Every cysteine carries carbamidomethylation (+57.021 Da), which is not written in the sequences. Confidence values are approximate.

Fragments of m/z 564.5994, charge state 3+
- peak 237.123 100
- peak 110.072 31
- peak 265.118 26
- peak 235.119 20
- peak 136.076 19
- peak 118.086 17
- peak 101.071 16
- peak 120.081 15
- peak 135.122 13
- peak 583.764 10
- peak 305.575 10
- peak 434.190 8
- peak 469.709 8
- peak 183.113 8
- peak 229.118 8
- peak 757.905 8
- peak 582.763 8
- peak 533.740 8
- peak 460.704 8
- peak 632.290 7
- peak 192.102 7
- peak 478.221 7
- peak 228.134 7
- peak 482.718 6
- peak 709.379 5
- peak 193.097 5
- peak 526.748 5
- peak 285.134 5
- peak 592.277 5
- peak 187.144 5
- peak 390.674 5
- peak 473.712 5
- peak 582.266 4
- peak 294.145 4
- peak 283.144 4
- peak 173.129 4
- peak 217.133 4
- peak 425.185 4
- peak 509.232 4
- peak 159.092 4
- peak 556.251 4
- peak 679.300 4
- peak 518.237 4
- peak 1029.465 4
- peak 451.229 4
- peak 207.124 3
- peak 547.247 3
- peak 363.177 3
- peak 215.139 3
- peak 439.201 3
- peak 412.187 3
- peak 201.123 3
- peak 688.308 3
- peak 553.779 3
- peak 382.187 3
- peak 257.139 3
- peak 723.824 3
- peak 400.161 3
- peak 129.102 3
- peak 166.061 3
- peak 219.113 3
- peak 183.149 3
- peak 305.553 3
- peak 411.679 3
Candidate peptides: {"TYFPHFDVSHGSAQV": 0.65, "none of these": 0.35}
Fragment annotation:
237.123	a(2)
110.072	imm(H)
265.118	b(2)
235.119	internal PH
136.076	imm(Y)
118.086	y(1)
101.071	imm(Q)
120.081	imm(F)
583.764	y(11)-NH3++
229.118	y(2)-NH3
632.290	y(12)-NH3++
228.134	y(2)-H2O
285.134	internal HF
592.277	y(11)++
509.232	b(4)
679.300	b(12)-H2O++
1029.465	y(10)-NH3
207.124	internal PH-CO
412.187	b(3)
688.308	b(12)++
382.187	internal FPH
257.139	internal HF-CO
723.824	b(13)++
400.161	internal HFD

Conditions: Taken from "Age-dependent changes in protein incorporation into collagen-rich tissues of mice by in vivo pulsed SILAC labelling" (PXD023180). The sample was prepared from Mus musculus. Sample details: treatment: pulsed SILAC heavy lysine diet. The protease here was trypsin. Spectra were acquired by HCD fragmentation.